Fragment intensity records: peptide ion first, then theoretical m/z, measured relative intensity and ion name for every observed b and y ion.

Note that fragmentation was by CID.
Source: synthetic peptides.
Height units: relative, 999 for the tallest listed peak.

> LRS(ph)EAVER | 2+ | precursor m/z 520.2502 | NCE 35
175.119 : 929 <y1>
270.192 : 490 <b2>
304.162 : 500 <y2>
368.673 : 30 <b6^2>
385.658 : 40 <y6^2>
403.230 : 460 <y3>
433.194 : 40 <b7^2>
437.191 : 270 <b3>
463.708 : 280 <y7^2>
474.267 : 709 <y4>
566.233 : 60 <b4>
603.310 : 749 <y5>
637.271 : 350 <b5>
736.339 : 490 <b6>
770.308 : 340 <y6>
865.382 : 999 <b7>

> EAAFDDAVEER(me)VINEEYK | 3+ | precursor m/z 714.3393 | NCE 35
532.790 : 30 <y8^2>
597.312 : 70 <y9^2>
624.281 : 170 <b11^2>
661.833 : 240 <y10^2>
682.304 : 60 <y5>
746.886 : 130 <y12^2>
795.388 : 70 <y6>
804.399 : 310 <y13^2>
861.913 : 999 <y14^2>
894.457 : 30 <y7>
935.447 : 230 <y15^2>
970.965 : 130 <y16^2>

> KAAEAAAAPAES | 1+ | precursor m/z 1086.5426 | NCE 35
403.182 : 20 <y4>
471.256 : 30 <b5>
474.219 : 10 <y5>
542.293 : 110 <b6>
613.330 : 170 <b7>
684.367 : 999 <b8>
781.420 : 30 <b9>
852.457 : 70 <b10>
958.448 : 20 <y11>
981.500 : 410 <b11>

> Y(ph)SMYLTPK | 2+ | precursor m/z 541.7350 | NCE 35
229.652 : 10 <y4^2>
244.166 : 609 <y2>
331.069 : 330 <b2>
345.213 : 959 <y3>
376.704 : 20 <y6^2>
420.220 : 160 <y7^2>
458.297 : 420 <y4>
462.109 : 130 <b3>
621.361 : 999 <y5>
625.173 : 330 <b4>
738.257 : 729 <b5>
752.401 : 599 <y6>
839.305 : 769 <b6>
936.357 : 70 <b7>

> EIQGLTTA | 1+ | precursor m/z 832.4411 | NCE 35
243.134 : 10 <b2>
292.150 : 10 <y3>
371.193 : 30 <b3>
405.234 : 20 <y4>
428.214 : 50 <b4>
462.256 : 20 <y5>
541.298 : 270 <b5>
590.314 : 180 <y6>
642.346 : 400 <b6>
703.398 : 10 <y7>
743.393 : 999 <b7>

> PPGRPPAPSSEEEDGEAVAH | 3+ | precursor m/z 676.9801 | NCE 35
227.114 : 240 <y2>
252.134 : 20 <b3>
301.674 : 10 <b6^2>
326.182 : 100 <y3>
337.193 : 80 <b7^2>
385.719 : 20 <b8^2>
397.219 : 180 <y4>
408.235 : 170 <b4>
429.235 : 70 <b9^2>
472.751 : 80 <b10^2>
505.288 : 10 <b5>
526.262 : 40 <y5>
537.272 : 250 <b11^2>
543.223 : 40 <y10^2>
583.283 : 500 <y6>
586.739 : 30 <y11^2>
601.794 : 250 <b12^2>
602.341 : 240 <b6>
630.255 : 60 <y12^2>
666.315 : 180 <b13^2>
698.310 : 220 <y7>
714.300 : 50 <y14^2>
723.828 : 659 <b14^2>
752.339 : 100 <b15^2>
811.352 : 130 <y16^2>
816.860 : 579 <b16^2>
827.353 : 200 <y8>
852.379 : 999 <b17^2>
857.463 : 40 <b9>
889.403 : 280 <y17^2>
901.913 : 899 <b18^2>
917.914 : 200 <y18^2>
937.432 : 539 <b19^2>
944.495 : 20 <b10>
956.396 : 140 <y9>
966.440 : 949 <y19^2>
1073.537 : 60 <b11>
1085.438 : 30 <y10>
1172.470 : 30 <y11>
1202.580 : 60 <b12>
1259.502 : 30 <y12>
1331.623 : 20 <b13>
1356.555 : 20 <y13>
1446.650 : 20 <b14>
1777.799 : 30 <y17>

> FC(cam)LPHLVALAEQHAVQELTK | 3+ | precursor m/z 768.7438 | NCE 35
248.160 : 10 <y2>
308.106 : 90 <b2>
361.245 : 20 <y3>
421.190 : 40 <b3>
434.231 : 20 <b7^2>
463.259 : 20 <y8^2>
490.287 : 20 <y4>
518.243 : 50 <b4>
527.288 : 10 <y9^2>
591.809 : 10 <y10^2>
618.346 : 30 <y5>
626.331 : 60 <b11^2>
627.328 : 60 <y11^2>
655.302 : 20 <b5>
683.870 : 30 <y12^2>
690.361 : 10 <b12^2>
717.414 : 60 <y6>
719.388 : 120 <y13^2>
758.890 : 30 <b13^2>
788.451 : 80 <y7>
794.409 : 40 <b14^2>
825.465 : 70 <y15^2>
843.943 : 30 <b15^2>
867.455 : 30 <b7>
893.994 : 50 <y16^2>
907.972 : 20 <b16^2>
925.510 : 70 <y8>
938.492 : 10 <b8>
942.521 : 999 <y17^2>
972.493 : 50 <b17^2>
999.063 : 320 <y18^2>
1029.036 : 50 <b18^2>
1051.576 : 20 <b9>
1053.569 : 20 <y9>
1079.078 : 40 <y19^2>
1122.613 : 20 <b10>
1182.611 : 20 <y10>
1251.655 : 30 <b11>
1253.648 : 30 <y11>
1379.714 : 20 <b12>

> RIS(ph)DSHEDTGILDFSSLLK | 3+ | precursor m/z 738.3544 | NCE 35
270.192 : 20 <b2>
373.281 : 30 <y3>
388.658 : 30 <b6^2>
437.191 : 20 <b3>
453.179 : 40 <b7^2>
460.313 : 70 <y4>
461.766 : 130 <y8^2>
510.693 : 110 <b8^2>
518.308 : 40 <y9^2>
546.819 : 30 <y10^2>
547.345 : 110 <y5>
552.218 : 200 <b4>
561.217 : 80 <b9^2>
589.727 : 280 <b10^2>
597.342 : 200 <y11^2>
646.269 : 330 <b11^2>
654.856 : 230 <y12^2>
694.413 : 739 <y6>
702.811 : 240 <b12^2>
719.377 : 999 <y13^2>
760.325 : 130 <b13^2>
776.309 : 80 <b6>
787.907 : 20 <y14^2>
809.440 : 250 <y7>
831.423 : 290 <y15^2>
833.859 : 40 <b14^2>
877.375 : 50 <b15^2>
888.936 : 70 <y16^2>
905.351 : 50 <b7>
920.891 : 60 <b16^2>
922.524 : 370 <y8>
972.435 : 30 <y17^2>
977.433 : 60 <b17^2>
1028.977 : 20 <y18^2>
1033.975 : 90 <b18^2>
1035.609 : 70 <y9>
1092.630 : 110 <y10>
1178.447 : 20 <b10>
1193.678 : 40 <y11>
1308.705 : 30 <y12>
1437.747 : 10 <y13>